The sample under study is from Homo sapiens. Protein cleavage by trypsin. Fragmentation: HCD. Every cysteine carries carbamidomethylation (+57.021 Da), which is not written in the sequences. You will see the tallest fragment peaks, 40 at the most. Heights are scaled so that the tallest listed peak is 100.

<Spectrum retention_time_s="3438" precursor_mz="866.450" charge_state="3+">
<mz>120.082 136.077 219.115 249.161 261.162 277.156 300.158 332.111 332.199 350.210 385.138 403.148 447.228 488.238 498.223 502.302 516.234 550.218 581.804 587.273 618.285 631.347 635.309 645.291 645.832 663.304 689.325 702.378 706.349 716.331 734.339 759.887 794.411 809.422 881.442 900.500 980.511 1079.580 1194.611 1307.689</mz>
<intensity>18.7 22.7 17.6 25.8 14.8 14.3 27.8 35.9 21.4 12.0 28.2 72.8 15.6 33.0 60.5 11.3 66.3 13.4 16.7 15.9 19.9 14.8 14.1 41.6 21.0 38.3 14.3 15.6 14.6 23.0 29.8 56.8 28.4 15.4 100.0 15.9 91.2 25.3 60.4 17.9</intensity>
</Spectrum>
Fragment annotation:
  502.30 y4
  631.35 y5
  794.41 y6
  881.44 y7
  980.51 y8
  1079.58 y9
  1194.61 y10
  1307.69 y11
  277.16 b2
  900.50 b8
  581.80 b10²⁺
  645.83 b11²⁺
  702.38 b12²⁺
  759.89 b13²⁺
  809.42 b14²⁺
  249.16 a2
  261.16 int(IF)
  120.08 F immonium
  136.08 Y immonium
Top candidate: YLAKHSSIFDQLDVVSYEEVVR (secure)
Share of listed intensity explained: 49%
Protein match: 55 kDa erythrocyte membrane protein (MPP1, Q00013)
Neutral mass: 2596.328 Da
Order taken from the database: Y1-L2, A3-I8, F9-D10, E19-R22